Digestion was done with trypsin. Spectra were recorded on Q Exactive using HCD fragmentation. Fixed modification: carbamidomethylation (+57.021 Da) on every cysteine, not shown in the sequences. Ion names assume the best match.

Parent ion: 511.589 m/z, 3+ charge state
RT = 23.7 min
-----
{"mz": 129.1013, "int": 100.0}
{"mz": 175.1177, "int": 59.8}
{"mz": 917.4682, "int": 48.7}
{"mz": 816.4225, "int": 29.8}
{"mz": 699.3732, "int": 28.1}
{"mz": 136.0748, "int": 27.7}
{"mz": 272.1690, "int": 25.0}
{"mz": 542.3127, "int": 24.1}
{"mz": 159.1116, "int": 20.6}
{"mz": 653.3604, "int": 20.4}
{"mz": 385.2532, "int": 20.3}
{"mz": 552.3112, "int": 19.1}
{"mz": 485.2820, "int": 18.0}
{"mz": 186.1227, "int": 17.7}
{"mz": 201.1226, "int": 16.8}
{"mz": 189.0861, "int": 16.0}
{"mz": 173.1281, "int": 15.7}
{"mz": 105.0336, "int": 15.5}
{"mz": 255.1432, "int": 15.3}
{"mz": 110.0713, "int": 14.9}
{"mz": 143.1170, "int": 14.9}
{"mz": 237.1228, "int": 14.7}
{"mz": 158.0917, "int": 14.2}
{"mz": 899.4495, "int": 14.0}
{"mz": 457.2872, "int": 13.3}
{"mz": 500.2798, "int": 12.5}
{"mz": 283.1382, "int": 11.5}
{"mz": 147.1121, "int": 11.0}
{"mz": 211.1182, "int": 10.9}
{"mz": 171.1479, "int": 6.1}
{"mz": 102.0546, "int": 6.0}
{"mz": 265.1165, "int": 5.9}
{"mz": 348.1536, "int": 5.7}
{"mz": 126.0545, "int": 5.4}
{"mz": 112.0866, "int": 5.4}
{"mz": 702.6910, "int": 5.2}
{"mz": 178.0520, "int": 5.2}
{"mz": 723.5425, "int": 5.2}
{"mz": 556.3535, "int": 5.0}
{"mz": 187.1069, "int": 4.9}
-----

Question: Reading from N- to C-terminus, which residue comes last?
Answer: Arginine, R.

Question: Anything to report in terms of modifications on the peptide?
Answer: Nope.

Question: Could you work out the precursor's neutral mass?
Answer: First m/z − 1.00728, then × 3: 1531.745 Da.

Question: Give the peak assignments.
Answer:
175.1177	y1 +R
552.3112	y4 +YTL
653.3604	y5 +T
816.4225	y6 +Y
917.4682	y7 +T
187.1069	b2 +VS
158.0917	y1-17
186.1227	y3-18^2+
899.4495	y7-18
159.1116	a2
102.0546	imm E
112.0866	imm R-17
136.0748	imm Y

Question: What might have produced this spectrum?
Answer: VSEDGKTYTYTLR (99%)